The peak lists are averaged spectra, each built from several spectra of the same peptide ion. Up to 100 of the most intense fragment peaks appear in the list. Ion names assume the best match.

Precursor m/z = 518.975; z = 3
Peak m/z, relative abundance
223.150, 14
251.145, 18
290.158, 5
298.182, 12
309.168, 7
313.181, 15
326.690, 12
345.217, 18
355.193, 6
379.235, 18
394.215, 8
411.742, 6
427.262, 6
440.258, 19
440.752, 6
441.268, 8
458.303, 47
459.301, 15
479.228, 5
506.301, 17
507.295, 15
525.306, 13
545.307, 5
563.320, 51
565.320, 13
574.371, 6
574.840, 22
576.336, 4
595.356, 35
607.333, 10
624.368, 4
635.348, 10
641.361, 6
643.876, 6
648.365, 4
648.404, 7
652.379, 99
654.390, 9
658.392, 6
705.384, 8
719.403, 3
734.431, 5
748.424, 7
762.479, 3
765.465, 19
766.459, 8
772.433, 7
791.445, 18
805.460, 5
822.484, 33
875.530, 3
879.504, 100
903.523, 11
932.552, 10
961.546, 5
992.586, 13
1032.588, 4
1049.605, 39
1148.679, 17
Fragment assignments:
223.15  a2
251.15  b2
290.16  b3-H2O
298.18  y5²⁺
313.18  internal GVVG
326.69  y6²⁺
411.74  y8²⁺
440.26  y9²⁺
440.75  y9²⁺+i
441.27  y4-NH3
458.30  y4
459.30  y4+i
506.30  b5
525.31  y11²⁺
545.31  b6-H2O
563.32  b6
574.84  y12²⁺
595.36  y5
624.37  y13²⁺
635.35  y6-NH3
652.38  y6
658.39  b7-H2O
748.42  y7-NH3
765.47  y7
766.46  y7+i
772.43  b9-H2O
805.46  y8-NH3
822.48  y8
879.50  y9
903.52  b10
992.59  y10
1032.59  y11-NH3
1049.61  y11
1148.68  y12
Peptide matches:
  HIGVVGLGGLGHVAVK(ac) 0.99
Modified residues: acetylation on K16
Molecular formula: C71H119N21O18
Intensity explained: 78%
Bond coverage: 11 of 15
Residues the ladder does not order: H1-I2, V13-K16

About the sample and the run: Species: Zea mays. Ions fragmented via CID.